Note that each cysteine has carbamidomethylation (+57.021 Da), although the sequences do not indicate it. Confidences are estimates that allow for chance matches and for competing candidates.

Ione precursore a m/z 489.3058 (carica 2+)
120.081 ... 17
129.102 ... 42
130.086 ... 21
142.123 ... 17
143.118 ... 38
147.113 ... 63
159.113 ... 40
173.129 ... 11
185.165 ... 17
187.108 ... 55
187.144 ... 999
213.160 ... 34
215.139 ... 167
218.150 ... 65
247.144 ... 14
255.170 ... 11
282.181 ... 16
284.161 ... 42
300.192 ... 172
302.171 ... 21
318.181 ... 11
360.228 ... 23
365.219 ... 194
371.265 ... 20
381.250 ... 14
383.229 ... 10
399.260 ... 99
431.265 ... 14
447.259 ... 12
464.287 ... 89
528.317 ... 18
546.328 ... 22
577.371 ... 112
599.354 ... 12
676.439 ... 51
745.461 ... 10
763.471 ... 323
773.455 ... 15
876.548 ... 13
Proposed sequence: TLSVLVFAK
Conf.: confident
Other contenders: n/a
PTMs: none
Mass error: +1.4 ppm
Explained intensity: 94%
Bonds covered: 8 of 8
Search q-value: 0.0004
Precursor neutral mass: 976.597 Da
Assignments: 147.11: y1 | 218.15: y2 | 365.22: y3 | 464.29: y4 | 577.37: y5 | 676.44: y6 | 763.47: y7 | 876.55: y8 | 215.14: b2 | 302.17: b3 | 129.10: y1-H2O | 130.09: y1-NH3 | 447.26: y4-NH3 | 745.46: y7-H2O | 284.16: b3-H2O | 383.23: b4-H2O | 187.14: a2 | 159.11: internal SV-CO | 185.17: internal VL-CO | 187.11: internal SV | 213.16: internal VL | 247.14: internal VF | 282.18: internal LSV-H2O | 300.19: internal LSV | 318.18: internal VFA | 360.23: internal LVF | 399.26: internal SVLV | 431.27: internal LVFA | 120.08: immonium F

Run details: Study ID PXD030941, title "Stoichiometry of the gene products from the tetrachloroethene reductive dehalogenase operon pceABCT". Source species: Dehalobacter restrictus. Sonication lysis, ultracentrifugation into soluble and membrane fractions, RapiGest, reduction/alkylation, Trypsin/LysC digestion, C18 stage tip; nanoLC C18 150 min gradient on Orbitrap Exploris 480, DDA top10 HCD. Proteins were digested with trypsin. The instrument in this experiment was Orbitrap Exploris 480; ions were fragmented by HCD.